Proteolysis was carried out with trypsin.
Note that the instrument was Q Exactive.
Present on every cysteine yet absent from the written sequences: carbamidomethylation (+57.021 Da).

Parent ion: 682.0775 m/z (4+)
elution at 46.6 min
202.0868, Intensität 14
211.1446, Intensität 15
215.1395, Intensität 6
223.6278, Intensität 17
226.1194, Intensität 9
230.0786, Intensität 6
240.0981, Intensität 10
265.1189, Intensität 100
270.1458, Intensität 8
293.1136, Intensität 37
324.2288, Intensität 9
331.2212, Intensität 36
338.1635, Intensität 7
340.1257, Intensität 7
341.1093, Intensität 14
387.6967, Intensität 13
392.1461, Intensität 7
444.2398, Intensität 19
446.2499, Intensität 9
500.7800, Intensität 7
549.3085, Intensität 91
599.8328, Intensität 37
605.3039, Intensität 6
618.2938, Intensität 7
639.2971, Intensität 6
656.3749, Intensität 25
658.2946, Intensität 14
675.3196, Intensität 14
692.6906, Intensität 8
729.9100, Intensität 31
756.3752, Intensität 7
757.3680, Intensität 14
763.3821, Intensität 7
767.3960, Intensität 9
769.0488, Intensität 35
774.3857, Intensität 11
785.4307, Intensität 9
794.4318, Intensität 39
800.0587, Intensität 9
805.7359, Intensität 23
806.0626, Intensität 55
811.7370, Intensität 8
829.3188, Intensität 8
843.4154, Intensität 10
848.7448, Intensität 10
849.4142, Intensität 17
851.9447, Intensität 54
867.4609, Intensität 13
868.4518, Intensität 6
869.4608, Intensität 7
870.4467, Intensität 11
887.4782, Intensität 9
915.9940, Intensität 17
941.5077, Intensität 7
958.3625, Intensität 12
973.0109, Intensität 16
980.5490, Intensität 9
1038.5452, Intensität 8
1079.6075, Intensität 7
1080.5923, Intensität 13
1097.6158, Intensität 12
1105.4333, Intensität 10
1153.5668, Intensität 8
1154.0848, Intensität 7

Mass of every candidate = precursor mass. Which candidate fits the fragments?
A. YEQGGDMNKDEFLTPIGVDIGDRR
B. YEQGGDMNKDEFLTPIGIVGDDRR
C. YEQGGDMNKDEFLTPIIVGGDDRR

The answer is C. Matched b and y ions per candidate: 20 for A, 21 for B and 25 for C.

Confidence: secure, 99%
Annotated peaks: y2 331.2212, y3 446.2499, y3++ 223.6278, y5 618.2938, y6 675.3196, y6++ 338.1635, y7 774.3857, y7++ 387.6967, y8 887.4782, y8++ 444.2398, y9++ 500.7800, y10 1097.6158, y10++ 549.3085, y11++ 599.8328, y12++ 656.3749, y13++ 729.9100, y14++ 794.4318, y15++ 851.9447, y16++ 915.9940, y17++ 973.0109, y18++ 1038.5452, y18+++ 692.6906, y21+++ 769.0488, y22+++ 811.7370, b2 293.1136, y6-NH3 658.2946, y7-H2O 756.3752, y7-NH3 757.3680, y8-H2O 869.4608, y8-NH3 870.4467, y10-H2O 1079.6075, y10-NH3 1080.5923, y14-H2O++ 785.4307, a2 265.1189, int. PI 211.1446, int. LT 215.1395, int. GGD 230.0786, int. PII 324.2288, int. DEF 392.1461